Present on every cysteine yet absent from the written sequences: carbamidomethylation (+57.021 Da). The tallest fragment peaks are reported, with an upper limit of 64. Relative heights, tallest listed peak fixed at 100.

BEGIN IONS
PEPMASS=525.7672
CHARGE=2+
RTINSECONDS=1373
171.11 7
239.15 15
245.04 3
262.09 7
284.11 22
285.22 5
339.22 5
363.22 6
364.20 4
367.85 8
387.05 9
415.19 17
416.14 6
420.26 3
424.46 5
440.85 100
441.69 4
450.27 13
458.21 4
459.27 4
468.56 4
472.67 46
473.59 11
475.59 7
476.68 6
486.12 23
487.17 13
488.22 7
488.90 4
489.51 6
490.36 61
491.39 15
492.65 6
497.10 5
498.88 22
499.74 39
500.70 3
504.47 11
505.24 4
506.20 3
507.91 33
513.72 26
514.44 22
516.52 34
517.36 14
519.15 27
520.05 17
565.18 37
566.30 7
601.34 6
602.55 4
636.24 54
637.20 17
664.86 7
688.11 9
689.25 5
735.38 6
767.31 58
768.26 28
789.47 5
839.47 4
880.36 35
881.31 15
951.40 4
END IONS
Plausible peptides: {"VAIMADSTSR": "secure, 99%"}
Modifications: none; Monoisotopic mass: 1049.5175 Da; Precursor mass error: +2.2 ppm; Matched intensity: 50%; Cleavages seen: 8 of 9; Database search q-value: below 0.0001; Stretches of unproven order: S9-R10
Identified fragments:
262.09 → y_2
363.22 → y_3
450.27 → y_4
565.18 → y_5
636.24 → y_6
767.31 → y_7
880.36 → y_8
440.85 → y_8^2
951.40 → y_9
171.11 → b_2
284.11 → b_3
415.19 → b_4
486.12 → b_5
601.34 → b_6
789.47 → b_8
245.04 → y_2-NH3
458.21 → a_5
516.52 → parent-H2O^2
416.14 → b_4 M+1
566.30 → y_5 M+1
637.20 → y_6 M+1
768.26 → y_7 M+1
881.31 → y_8 M+1

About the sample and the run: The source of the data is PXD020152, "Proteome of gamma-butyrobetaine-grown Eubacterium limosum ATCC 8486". Source organism: Eubacterium limosum. Cells lysed (RIPA, urea/thiourea), TCA precipitated, reduced, alkylated, trypsin digested; online 2D LC (high-pH C18 in 8 fractions, then low-pH C18) on Orbitrap Fusion, data-dependent MS/MS. The sample: strain: ATCC 8486; genome: CP019962.1; material: cells; treatment: gamma-butyrobetaine as growth substrate; dose: 50 mM; medium: defined anaerobic low salt medium. enzyme=trypsin. Data were collected on Orbitrap Fusion. MS2 resolution: low (0.5 m/z tolerance).